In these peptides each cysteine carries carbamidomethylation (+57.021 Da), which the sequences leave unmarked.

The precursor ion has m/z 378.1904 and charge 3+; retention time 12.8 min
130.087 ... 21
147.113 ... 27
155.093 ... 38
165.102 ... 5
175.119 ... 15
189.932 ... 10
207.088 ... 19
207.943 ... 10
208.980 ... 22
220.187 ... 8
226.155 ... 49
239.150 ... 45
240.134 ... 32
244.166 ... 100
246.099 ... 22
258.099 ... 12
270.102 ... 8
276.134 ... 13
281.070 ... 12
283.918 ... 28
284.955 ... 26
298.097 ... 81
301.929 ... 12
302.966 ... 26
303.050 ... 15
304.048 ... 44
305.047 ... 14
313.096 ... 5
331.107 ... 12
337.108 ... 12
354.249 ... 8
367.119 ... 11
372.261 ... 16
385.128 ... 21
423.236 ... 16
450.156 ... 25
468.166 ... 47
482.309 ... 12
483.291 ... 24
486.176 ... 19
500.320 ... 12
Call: HCSTFQKPK
Posterior probability: 99%
Molecular formula: C49H77N15O14S
Error: -0.1 ppm
Intensity explained: 49%
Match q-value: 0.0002
Measured neutral mass: 1131.549 Da
Fragment matches:
- 130.09: y1-NH3+
- 147.11: y1+
- 226.16: y2-H2O+
- 244.17: y2+
- 270.10: a2+
- 276.13: int FQ
- 298.10: b2+
- 354.25: y3-H2O+
- 367.12: b3-H2O+
- 372.26: y3+
- 385.13: b3+
- 468.17: b4-H2O+
- 482.31: y4-H2O+
- 483.29: y4-NH3+
- 486.18: b4+
- 500.32: y4+

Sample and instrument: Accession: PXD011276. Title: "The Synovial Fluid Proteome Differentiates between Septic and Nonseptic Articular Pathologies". organism=Equus caballus. Recorded for this sample: material: synovial fluid; health: osteochondrosis; extract: ProteoMiner low-abundance protein enrichment, on-bead tryptic digest. Protease used: trypsin. Note that the instrument was Q Exactive.